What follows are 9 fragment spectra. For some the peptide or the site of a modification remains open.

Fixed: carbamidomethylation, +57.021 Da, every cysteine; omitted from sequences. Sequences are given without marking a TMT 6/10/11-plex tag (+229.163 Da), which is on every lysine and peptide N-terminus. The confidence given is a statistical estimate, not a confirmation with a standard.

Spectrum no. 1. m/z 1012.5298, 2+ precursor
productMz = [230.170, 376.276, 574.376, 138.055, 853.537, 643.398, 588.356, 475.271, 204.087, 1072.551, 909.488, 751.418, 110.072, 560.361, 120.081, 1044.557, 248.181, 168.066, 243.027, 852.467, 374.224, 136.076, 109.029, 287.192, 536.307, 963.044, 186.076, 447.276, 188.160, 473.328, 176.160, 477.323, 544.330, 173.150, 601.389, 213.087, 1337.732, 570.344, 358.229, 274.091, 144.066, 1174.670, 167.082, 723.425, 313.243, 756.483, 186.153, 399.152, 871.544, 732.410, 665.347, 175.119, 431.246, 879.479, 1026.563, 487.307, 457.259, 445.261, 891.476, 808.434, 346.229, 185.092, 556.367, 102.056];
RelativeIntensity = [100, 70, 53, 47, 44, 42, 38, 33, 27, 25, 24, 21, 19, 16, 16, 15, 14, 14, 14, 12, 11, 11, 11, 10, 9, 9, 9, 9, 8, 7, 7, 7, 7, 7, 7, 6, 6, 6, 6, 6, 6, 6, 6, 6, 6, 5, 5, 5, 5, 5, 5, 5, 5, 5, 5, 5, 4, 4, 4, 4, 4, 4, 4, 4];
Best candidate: unassigned

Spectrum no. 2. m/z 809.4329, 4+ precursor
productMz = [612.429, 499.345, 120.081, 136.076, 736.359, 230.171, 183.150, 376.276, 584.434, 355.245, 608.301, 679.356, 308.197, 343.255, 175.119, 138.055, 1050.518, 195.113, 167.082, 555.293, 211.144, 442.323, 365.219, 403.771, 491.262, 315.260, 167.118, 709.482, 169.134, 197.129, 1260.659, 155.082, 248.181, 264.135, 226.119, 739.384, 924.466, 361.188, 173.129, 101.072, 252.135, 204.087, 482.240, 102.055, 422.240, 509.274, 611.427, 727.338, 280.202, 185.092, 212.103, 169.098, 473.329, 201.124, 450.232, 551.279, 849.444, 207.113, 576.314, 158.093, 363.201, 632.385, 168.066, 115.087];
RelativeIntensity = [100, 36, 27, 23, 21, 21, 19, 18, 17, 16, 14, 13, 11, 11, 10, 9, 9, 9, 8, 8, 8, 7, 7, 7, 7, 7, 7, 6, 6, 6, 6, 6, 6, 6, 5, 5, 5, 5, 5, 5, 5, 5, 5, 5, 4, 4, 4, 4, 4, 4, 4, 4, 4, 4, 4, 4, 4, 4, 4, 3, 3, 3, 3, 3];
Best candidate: not identified

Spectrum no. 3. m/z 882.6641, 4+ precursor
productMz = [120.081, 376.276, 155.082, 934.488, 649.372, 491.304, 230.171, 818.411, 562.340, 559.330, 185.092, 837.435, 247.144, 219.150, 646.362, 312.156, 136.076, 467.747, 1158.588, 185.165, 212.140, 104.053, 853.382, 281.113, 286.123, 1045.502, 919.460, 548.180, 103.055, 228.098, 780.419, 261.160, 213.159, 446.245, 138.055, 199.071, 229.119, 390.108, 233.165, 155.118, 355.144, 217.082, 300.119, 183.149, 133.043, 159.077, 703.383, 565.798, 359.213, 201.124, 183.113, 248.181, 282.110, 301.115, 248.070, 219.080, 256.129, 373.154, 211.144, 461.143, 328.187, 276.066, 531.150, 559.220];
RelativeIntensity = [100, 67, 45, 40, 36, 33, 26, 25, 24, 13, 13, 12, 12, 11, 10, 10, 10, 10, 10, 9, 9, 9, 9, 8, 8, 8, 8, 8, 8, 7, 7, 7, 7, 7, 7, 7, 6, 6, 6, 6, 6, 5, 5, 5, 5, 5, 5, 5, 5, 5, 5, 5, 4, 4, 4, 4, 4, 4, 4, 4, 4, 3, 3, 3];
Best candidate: none found

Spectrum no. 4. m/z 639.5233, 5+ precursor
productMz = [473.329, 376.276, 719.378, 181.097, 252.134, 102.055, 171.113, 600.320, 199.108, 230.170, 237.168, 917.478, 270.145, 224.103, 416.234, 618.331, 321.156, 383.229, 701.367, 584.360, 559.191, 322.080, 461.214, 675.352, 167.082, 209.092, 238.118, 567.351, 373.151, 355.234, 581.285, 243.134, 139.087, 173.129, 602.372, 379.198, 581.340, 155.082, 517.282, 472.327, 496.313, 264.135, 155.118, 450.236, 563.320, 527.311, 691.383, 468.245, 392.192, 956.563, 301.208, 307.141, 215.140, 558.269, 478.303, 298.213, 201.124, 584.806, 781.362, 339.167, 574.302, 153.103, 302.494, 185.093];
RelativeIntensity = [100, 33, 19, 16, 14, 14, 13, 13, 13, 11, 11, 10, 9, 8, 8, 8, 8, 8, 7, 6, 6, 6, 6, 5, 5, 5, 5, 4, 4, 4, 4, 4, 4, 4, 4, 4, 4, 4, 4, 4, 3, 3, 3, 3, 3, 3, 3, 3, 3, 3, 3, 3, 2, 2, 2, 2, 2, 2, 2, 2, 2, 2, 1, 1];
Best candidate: none found

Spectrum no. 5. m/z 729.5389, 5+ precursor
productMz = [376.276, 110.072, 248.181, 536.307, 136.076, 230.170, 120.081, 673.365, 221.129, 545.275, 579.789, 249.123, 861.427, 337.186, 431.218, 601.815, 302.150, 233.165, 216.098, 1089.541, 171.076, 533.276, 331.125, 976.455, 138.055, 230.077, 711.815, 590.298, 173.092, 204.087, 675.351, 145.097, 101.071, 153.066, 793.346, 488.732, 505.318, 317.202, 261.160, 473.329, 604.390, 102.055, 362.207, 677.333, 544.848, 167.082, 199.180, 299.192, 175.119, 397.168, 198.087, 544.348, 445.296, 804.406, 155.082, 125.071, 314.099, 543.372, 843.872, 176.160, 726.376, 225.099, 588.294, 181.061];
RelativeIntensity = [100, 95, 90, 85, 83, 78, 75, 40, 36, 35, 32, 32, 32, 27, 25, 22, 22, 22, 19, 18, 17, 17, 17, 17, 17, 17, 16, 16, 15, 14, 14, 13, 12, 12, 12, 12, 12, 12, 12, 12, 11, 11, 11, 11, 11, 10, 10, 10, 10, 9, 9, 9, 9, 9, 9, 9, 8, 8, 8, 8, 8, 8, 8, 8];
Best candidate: none found

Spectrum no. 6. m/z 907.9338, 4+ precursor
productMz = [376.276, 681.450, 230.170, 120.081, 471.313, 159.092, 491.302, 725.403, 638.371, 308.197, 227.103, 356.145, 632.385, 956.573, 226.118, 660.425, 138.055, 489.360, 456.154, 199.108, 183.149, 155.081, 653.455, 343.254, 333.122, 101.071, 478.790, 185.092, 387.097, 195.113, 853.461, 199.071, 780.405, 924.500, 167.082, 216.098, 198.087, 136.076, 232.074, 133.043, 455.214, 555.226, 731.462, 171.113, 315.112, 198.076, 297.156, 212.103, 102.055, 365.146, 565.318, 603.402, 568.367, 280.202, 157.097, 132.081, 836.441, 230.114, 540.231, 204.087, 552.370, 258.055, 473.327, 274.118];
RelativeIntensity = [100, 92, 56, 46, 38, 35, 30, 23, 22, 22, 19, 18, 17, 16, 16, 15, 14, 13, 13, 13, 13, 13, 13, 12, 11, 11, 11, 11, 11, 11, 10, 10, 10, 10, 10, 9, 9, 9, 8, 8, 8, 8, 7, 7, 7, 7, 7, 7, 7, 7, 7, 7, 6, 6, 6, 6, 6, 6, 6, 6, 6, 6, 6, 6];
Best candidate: none found

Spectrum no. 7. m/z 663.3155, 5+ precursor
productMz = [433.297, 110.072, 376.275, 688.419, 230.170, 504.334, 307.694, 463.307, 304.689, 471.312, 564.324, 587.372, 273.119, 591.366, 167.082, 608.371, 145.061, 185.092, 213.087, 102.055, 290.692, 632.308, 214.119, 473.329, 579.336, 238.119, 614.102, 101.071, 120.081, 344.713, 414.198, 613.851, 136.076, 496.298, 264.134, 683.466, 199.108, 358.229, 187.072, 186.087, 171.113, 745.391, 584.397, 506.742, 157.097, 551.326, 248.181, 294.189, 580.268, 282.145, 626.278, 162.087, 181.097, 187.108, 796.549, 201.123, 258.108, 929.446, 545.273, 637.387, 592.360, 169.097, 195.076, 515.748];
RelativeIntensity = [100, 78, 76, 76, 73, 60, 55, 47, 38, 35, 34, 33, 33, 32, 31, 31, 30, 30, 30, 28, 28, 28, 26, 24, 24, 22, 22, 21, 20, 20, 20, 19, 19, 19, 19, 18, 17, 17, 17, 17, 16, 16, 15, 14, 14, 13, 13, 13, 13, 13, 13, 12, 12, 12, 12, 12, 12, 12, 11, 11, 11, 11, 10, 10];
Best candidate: unidentified

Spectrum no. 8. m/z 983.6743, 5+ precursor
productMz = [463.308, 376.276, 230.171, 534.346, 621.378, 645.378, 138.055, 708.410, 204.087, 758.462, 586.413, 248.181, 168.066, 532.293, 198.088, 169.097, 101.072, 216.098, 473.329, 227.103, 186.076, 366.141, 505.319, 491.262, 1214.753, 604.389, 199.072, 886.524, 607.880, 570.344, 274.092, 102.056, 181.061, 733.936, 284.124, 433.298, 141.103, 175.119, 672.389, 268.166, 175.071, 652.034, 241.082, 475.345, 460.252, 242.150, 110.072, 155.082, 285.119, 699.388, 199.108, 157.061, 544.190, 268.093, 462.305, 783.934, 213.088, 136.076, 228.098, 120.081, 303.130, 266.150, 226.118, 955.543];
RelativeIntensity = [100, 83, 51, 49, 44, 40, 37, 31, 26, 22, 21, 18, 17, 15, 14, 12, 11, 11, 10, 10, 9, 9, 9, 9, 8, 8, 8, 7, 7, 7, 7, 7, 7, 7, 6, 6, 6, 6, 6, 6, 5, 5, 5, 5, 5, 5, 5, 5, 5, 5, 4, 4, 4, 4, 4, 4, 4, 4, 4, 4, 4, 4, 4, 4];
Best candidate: not identified

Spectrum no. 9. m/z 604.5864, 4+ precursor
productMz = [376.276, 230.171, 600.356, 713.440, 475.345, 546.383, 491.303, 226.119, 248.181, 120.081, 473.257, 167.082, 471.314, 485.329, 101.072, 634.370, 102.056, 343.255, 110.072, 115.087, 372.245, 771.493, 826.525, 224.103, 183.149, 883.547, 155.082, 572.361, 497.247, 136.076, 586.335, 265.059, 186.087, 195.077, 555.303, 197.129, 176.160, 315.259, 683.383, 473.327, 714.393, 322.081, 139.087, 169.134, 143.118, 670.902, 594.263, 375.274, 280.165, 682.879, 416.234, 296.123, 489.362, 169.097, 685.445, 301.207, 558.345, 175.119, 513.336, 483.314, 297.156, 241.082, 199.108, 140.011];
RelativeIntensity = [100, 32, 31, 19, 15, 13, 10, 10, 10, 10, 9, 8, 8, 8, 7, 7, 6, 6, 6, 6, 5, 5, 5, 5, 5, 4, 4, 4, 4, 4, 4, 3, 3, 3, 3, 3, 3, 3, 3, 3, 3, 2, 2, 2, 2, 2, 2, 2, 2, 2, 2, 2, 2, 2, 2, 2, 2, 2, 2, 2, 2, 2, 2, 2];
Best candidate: LQELLGPS(+79.97)PQRDPQAVK via the M+1 peak [0.99]
Protein match: Zinc finger protein 263 (ZNF263, O14978)
Location: 171-187
Peak identities:
imm. Q	101.072
imm. E	102.056
internal-GP	155.082
internal-PQ	226.119
intact tag	230.171
internal-PS(+79.97)	265.059
internal-PQA	297.156
a1	315.259
internal-GPS(+79.97)	322.081
b1	343.255
y1	376.276
b2	471.314
y2	475.345
internal-PQRD	497.247
y3	546.383
a3	572.361
b3	600.356
y9++	634.370
a4	685.445
b4	713.440
y5	771.493
b5	826.525
b6	883.547

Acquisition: Organism of origin: Homo sapiens. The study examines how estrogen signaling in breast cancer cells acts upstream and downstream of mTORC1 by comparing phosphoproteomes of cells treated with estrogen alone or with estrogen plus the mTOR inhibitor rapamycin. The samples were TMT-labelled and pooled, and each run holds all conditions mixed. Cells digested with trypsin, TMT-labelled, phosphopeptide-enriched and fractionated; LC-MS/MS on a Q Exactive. Analysis was carried out on Q Exactive.